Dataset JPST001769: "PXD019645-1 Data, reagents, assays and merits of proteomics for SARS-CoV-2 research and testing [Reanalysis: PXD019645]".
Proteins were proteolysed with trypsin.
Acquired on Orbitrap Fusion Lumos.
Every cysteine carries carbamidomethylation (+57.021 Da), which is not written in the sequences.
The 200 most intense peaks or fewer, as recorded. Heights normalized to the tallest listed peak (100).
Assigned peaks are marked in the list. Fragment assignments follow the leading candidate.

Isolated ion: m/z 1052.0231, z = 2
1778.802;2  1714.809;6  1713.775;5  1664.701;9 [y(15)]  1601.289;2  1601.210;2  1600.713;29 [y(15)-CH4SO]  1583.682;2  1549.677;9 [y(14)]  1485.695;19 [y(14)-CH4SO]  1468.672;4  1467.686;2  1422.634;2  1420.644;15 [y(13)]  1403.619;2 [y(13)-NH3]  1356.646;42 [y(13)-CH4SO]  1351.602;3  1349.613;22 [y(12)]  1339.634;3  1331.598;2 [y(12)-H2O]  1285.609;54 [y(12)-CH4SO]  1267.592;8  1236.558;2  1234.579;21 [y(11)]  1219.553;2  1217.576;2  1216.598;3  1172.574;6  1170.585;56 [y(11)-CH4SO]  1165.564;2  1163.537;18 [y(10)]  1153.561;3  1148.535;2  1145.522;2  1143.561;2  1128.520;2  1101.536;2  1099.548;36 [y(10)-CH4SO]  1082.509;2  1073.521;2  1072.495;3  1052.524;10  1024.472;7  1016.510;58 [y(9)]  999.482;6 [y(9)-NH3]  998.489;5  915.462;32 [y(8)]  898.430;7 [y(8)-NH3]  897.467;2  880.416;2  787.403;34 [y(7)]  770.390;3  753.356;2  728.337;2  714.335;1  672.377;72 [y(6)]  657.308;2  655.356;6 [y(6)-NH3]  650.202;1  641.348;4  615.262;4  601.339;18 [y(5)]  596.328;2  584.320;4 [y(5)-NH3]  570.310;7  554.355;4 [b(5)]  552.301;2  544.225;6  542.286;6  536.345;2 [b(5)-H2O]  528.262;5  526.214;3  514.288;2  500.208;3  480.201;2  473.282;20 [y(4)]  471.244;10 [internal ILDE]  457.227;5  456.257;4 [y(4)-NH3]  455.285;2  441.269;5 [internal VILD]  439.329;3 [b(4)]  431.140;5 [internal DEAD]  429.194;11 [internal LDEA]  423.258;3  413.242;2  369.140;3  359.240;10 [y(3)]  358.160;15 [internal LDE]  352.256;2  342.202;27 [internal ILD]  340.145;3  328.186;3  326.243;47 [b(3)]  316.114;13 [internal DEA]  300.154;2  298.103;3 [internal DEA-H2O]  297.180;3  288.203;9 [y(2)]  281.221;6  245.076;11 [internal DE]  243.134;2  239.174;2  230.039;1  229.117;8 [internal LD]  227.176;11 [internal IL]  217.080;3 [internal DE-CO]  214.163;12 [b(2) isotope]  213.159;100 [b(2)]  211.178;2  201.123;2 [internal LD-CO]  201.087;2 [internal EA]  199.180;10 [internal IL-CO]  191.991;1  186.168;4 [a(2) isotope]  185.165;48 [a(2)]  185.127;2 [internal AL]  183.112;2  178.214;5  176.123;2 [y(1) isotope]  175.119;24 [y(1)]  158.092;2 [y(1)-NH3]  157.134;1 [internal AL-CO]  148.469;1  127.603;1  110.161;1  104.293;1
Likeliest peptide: LVILDEADAM[Oxidation]TQDAQNALR (99%)
PTMs: oxidation on M10
Precursor error: +0.1 ppm
Explained intensity: 83%
Bonds covered: 17 of 18
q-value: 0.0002
Measured neutral mass: 2102.032 Da